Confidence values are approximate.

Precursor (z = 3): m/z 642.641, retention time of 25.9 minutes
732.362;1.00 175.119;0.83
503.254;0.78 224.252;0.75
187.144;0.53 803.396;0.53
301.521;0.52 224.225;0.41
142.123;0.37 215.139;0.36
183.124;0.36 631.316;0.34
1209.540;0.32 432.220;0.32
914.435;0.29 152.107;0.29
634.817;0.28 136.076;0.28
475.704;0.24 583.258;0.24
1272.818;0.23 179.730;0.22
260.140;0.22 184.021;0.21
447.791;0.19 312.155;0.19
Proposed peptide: LTDMKQYDQATQAQER
Posterior probability: 0.99
Monoisotopic mass: 1924.8949 Da | Share of listed intensity explained: 58% | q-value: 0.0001 | Observed mass: 1924.901 Da
Fragment ions: 175.12 -> y1+ +R, 432.22 -> y3+ +QE, 503.25 -> y4+ +A, 631.32 -> y5+ +Q, 732.36 -> y6+ +T, 803.40 -> y7+ +A, 1209.54 -> y10+ +YDQ, 215.14 -> b2+ +LT, 914.44 -> y8-NH3+, 312.16 -> b3-H2O+, 187.14 -> a2+, 260.14 -> int. MK, 136.08 -> immonium Y

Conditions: The biological source of the sample is Streptomyces peucetius subsp. caesius. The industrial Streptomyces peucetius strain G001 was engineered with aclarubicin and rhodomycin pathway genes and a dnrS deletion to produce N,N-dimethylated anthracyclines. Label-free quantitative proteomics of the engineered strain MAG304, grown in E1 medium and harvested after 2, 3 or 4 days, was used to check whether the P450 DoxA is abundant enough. The proteins had been digested by trypsin. Measured on Q Exactive HF (HCD).